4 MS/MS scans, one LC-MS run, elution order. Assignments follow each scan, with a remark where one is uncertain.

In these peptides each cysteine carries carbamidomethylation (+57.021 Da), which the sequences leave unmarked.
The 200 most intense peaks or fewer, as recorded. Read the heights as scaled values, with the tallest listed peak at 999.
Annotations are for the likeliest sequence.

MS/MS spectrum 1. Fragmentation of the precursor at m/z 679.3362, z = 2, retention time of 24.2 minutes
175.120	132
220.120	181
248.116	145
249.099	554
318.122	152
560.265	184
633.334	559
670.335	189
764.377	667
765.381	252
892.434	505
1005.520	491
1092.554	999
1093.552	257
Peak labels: 175.120 y1 | 248.116 b2-H2O | 249.099 b2-NH3 | 633.334 y6 | 670.335 precursor-H2O 2+ | 764.377 y7 | 765.381 y7 isotope | 892.434 y8 | 1005.520 y9 | 1092.554 y10 | 1093.552 y10 isotope
Suggested sequence: QHSLQMGSSVQR
Estimated probability: 99%
Not ruled out: n/a
Explained intensity: 90%
Bonds covered: 6 of 11
From protein: Myomesin-3 (Myom3, A2ABU4)
Location: 37-48
Residues whose order the peaks leave open: Q1-H2, G7-Q11

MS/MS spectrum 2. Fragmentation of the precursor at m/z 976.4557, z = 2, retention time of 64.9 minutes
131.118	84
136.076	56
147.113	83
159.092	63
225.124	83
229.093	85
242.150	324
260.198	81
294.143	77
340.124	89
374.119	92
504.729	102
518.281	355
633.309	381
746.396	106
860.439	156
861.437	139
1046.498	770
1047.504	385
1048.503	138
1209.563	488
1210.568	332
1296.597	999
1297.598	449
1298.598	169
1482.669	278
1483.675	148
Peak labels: 136.076 immonium Y | 147.113 y1 | 159.092 immonium W | 225.124 b2-NH3 | 229.093 NN internal | 242.150 b2 | 260.198 y2 | 374.119 DEE internal | 518.281 y4 | 633.309 y5 | 746.396 y6 | 860.439 y7 | 861.437 y7 isotope | 1046.498 y9 | 1047.504 y9 isotope | 1048.503 y9 2nd isotope | 1209.563 y10 | 1210.568 y10 isotope | 1296.597 y11 | 1297.598 y11 isotope | 1298.598 y11 2nd isotope | 1482.669 y12 | 1483.675 y12 isotope
Suggested sequence: IQNNWSYGENIDEELK
Estimated probability: 99%
Not ruled out: n/a
Explained intensity: 95%
Bonds covered: 11 of 15
From protein: Ryanodine receptor 1 (Ryr1, E9PZQ0)
Location: 2772-2787
Residues whose order the peaks leave open: I1-Q2, G8-E9

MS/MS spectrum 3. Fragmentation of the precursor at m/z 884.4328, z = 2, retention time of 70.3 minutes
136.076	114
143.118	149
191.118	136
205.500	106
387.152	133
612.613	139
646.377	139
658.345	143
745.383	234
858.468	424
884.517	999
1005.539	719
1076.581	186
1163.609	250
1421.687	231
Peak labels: 191.118 a2 | 387.152 QEE internal | 658.345 y6 | 745.383 y7 | 858.468 y8 | 1005.539 y9 | 1076.581 y10 | 1163.609 y11 | 1421.687 y13
Suggested sequence: AFQEESAFLSETVGPR
Estimated probability: 90%
Not ruled out: n/a
Explained intensity: 60%
Bonds covered: 7 of 15
Residues whose order the peaks leave open: A1-Q3, E11-R16

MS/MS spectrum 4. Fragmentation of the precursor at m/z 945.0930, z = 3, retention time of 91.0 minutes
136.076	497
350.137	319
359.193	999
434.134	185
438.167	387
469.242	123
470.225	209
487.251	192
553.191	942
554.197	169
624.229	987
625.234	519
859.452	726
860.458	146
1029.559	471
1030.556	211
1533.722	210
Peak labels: 136.076 immonium Y | 350.137 YDA internal | 359.193 y3 | 434.134 CSGE internal | 438.167 b3-NH3 | 469.242 y4-H2O | 470.225 y4-NH3 | 487.251 y4 | 553.191 b4-NH3 | 554.197 b4-NH3 isotope | 624.229 b5-NH3 | 625.234 b5-NH3 isotope | 859.452 y8 | 860.458 y8 isotope | 1029.559 y10 | 1030.556 y10 isotope | 1533.722 y14
Suggested sequence: QYYDAICSGEICNTEGISSVVQPDK
Estimated probability: 60%
Not ruled out: n/a

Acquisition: Source species: Mus musculus. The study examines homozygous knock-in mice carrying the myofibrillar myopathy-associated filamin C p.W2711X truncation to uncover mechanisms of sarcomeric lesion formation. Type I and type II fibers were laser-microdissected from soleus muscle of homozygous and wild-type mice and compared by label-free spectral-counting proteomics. The sample: material: soleus muscle fiber sarcoplasm, laser-microdissected; extract: tryptic digest. Proteolysis: trypsin. Spectra from Q Exactive.